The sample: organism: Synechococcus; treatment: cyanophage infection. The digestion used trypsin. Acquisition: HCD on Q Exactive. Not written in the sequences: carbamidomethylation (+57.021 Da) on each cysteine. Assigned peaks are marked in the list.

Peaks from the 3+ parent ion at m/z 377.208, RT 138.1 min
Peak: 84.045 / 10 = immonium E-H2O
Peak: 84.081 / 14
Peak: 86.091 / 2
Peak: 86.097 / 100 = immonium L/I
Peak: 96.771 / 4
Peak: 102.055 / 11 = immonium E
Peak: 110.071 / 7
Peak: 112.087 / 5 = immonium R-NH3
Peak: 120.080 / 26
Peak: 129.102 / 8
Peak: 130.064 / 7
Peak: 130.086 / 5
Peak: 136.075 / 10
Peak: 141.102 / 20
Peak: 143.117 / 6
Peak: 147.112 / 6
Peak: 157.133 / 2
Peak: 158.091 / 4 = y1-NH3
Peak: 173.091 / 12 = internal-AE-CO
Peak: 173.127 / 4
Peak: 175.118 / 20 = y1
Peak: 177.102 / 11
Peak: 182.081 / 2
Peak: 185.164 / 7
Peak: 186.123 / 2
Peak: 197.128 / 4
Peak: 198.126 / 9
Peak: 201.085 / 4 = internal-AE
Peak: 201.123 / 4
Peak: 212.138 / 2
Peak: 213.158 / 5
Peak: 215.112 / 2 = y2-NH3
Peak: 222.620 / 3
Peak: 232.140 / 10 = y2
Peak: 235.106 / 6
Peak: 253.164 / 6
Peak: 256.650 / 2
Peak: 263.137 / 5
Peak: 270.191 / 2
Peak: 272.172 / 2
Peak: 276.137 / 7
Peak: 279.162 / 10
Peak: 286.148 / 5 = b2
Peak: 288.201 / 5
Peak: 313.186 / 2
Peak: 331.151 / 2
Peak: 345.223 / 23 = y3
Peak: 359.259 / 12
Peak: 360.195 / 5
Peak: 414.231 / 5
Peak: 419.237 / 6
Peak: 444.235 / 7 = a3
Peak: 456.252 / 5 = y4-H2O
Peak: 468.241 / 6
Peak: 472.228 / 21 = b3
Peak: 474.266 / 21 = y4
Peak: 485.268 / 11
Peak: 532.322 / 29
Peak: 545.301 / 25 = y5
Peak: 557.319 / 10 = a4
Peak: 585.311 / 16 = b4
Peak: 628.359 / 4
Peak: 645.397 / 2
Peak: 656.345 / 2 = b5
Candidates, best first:
1. REWIAELGR	99%
Chemical formula: C50H80N16O14
Matched intensity: 51%
Cleavages seen: 7 of 8
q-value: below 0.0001
Measured neutral mass: 1128.602 Da
Residues the ladder does not order: R1-E2